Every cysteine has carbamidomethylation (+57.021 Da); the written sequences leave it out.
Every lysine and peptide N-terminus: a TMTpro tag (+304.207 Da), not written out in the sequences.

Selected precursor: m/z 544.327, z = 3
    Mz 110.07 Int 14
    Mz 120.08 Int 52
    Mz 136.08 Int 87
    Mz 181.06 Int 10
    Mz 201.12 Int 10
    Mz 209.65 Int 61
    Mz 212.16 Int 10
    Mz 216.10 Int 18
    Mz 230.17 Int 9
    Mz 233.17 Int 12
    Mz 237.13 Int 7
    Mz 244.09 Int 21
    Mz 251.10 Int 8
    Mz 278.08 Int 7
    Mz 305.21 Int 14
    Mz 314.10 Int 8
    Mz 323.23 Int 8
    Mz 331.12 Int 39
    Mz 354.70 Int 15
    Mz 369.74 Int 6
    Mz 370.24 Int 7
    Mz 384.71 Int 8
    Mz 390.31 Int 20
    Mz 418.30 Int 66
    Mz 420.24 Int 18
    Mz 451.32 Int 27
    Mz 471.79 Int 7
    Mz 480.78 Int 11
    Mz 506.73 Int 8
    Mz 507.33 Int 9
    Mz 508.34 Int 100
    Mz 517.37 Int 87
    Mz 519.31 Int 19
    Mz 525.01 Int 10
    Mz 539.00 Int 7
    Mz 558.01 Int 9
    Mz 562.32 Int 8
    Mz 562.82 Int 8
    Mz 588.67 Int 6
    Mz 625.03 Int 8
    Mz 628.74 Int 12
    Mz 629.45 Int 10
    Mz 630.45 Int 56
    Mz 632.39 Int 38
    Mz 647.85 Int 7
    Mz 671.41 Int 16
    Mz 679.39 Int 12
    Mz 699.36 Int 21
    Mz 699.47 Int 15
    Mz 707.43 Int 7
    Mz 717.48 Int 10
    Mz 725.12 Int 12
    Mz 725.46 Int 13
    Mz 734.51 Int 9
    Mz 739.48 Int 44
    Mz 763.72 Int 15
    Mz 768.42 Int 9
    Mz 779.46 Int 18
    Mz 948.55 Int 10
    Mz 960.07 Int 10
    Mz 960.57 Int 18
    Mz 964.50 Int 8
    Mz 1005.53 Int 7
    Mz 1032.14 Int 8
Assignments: y1 +K = 451.32 | y2 +G = 508.34 | y3 +Y = 671.41 | b1 +L = 418.30 | b2 +V = 517.37 | b3 +L = 630.45 | b4 +S = 717.48 | b6 +QD = 960.57 | y4-18 = 768.42 | y4-18^2 = 384.71 | b4-18 = 699.47 | a1 = 390.31 | internal LS = 201.12 | internal SQ = 216.10 | internal QD = 244.09 | internal SQD = 331.12 | immonium Y = 136.08 | intact tag = 305.21
Best candidate: LVLSQDYGK, 0.99
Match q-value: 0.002; Source protein: Spectrin beta chain, non-erythrocytic 1 (SPTBN1, Q01082); Position in protein: 550-558; Species: Homo sapiens; Observed mass: 1629.959 Da; Termini: one end was not made by the enzyme

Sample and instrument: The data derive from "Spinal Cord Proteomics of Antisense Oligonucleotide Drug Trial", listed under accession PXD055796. organism=Homo sapiens. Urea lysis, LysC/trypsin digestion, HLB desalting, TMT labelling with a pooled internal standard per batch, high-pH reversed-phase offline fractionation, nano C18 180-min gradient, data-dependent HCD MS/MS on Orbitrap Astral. The enzyme used for digestion was trypsin. Fragmentation: HCD; instrument: Orbitrap Astral.